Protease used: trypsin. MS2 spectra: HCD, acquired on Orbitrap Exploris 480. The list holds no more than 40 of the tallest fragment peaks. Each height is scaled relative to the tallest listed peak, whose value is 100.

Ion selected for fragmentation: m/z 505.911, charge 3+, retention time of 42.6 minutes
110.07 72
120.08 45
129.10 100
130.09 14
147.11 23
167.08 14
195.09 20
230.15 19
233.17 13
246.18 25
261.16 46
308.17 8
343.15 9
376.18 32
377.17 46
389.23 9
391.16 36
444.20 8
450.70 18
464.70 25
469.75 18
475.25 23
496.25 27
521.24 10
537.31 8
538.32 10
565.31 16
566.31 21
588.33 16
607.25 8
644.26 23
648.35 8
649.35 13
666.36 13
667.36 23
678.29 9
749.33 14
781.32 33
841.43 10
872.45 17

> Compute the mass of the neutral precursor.
Taking the proton mass 1.00728 off the m/z and then multiplying by 3 gives 1514.711 Da.

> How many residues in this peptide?
Its length is 14 residues.

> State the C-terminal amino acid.
K, lysine.

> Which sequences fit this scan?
{"AEDRGDHFLVN(+0.98)GGK": "almost certain"}

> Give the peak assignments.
[(129.10, "y1-H2O"), (110.07, "immonium H"), (261.16, "y3"), (120.08, "immonium F"), (391.16, "b7²⁺"), (781.32, "b7"), (376.18, "y4"), (464.70, "b8²⁺"), (644.26, "b6"), (147.11, "y1"), (475.25, "y5"), (588.33, "y6"), (130.09, "y1-NH3"), (521.24, "b9²⁺")]